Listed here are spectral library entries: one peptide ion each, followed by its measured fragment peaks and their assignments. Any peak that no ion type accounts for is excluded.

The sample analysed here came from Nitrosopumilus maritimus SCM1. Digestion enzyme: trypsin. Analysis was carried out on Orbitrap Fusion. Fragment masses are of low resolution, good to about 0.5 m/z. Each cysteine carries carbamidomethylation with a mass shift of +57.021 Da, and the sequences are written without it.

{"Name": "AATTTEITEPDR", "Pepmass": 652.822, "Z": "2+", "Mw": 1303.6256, "mz_array": [115.11, 143.06, 175.16, 226.10, 244.16, 327.21, 387.24, 388.21, 428.28, 516.25, 617.35, 618.29, 660.36, 730.43, 731.42, 859.45, 860.49, 960.51, 961.50, 1061.54, 1062.53, 1162.63, 1163.54], "intensity_array": [148, 304, 313, 137, 245, 187, 567, 124, 136, 329, 999, 202, 139, 680, 275, 640, 304, 702, 350, 432, 180, 176, 161], "label": ["a2", "b2", "y1", "b3-H2O", "b3", "b4-H2O", "y3", "y3 iso1", "b5-H2O", "y4", "y5", "y5 iso1", "a7", "y6", "y6 iso1", "y7", "y7 iso1", "y8", "y8 iso1", "y9", "y9 iso1", "y10", "y10 iso1"]}
Match probability: 0.99

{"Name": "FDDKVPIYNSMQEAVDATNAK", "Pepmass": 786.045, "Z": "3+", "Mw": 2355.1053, "mz_array": [263.07, 433.30, 488.33, 504.28, 505.28, 506.23, 514.79, 587.29, 590.33, 605.30, 606.33, 619.36, 620.29, 718.47, 719.43, 789.53, 790.42, 815.45, 816.49, 900.45, 918.49, 919.50, 978.63, 979.55, 1046.58, 1177.60, 1179.60, 1264.61], "intensity_array": [161, 151, 251, 479, 159, 332, 211, 230, 200, 999, 345, 803, 244, 936, 254, 994, 411, 446, 234, 201, 969, 437, 335, 213, 680, 225, 183, 211], "label": ["b2", "y4", "b4-H2O", "y5", "y5 iso1", "b4", "y10-H2O 2+", "b5-H2O", "b10 2+", "b5", "b5 iso1", "y6", "y6 iso1", "y7", "y7 iso1", "y8", "y8 iso1", "b7", "b7 iso1", "y9-H2O", "y9", "y9 iso1", "b8", "b8 iso1", "y10", "y11", "b10", "y12"]}
Match probability: 0.99

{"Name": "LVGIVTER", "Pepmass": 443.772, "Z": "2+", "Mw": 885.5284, "mz_array": [175.21, 185.22, 213.22, 270.25, 355.34, 388.25, 405.28, 504.38, 505.32, 617.44, 618.43, 657.45, 674.43, 675.38, 773.51, 774.47], "intensity_array": [75, 512, 148, 104, 26, 43, 68, 209, 46, 45, 15, 32, 999, 360, 107, 51], "label": ["y1", "a2", "b2", "b3", "a4", "y3-NH3", "y3", "y4", "y4 iso1", "y5", "y5 iso1", "y6-NH3", "y6", "y6 iso1", "y7", "y7 iso1"]}
Match probability: 0.99